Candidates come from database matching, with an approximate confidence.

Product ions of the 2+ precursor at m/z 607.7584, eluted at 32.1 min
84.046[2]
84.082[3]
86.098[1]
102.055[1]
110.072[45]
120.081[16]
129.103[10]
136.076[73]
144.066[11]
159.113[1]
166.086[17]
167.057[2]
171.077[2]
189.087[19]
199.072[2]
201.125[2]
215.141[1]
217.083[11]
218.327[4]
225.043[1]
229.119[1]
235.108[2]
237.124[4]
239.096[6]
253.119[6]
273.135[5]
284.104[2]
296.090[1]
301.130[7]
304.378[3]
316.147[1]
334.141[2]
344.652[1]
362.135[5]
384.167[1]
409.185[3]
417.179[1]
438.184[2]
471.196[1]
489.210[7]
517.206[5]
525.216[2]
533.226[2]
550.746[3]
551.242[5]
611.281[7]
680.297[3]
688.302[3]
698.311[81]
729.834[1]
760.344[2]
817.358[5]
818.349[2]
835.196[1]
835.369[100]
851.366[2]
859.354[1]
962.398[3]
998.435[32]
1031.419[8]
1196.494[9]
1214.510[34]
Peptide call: DTYHSRDSSF - 0.99
Modifications: none | Formula: C51H71N15O20 | Theoretical neutral mass: 1213.5000 Da | Precursor error: +1.9 ppm | Bond coverage: 8 of 9 | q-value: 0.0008 | Protein: E3 ubiquitin-protein ligase MARCHF7 (MARCHF7, Q9H992) | Taxon: Homo sapiens | Neutral mass: 1213.502 Da
Explained peaks:
ion	m/z
immonium H	110.07
immonium F	120.08
immonium Y	136.08
y1	166.09
a2	189.09
b2-H2O	199.07
b2	217.08
y2-H2O	235.11
y2	253.12
internal-YH-CO	273.14
internal-YH	301.13
b3-H2O	362.14
y7-H2O²⁺	409.19
b7²⁺	438.18
a4	489.21
b4	517.21
b9²⁺	525.22
y5	611.28
y6-H2O	680.30
y6	698.31
b6	760.34
y7-H2O	817.36
y7-NH3	818.35
y7	835.37
b8	962.40
y8	998.44
b9-H2O	1031.42
precursor	1214.51

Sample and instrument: The analysed material came from Homo sapiens. Sample details: extract: MHC class I immunoprecipitated peptides. The peptides were analyzed without enzymatic digestion. Instrument used: orbitrap.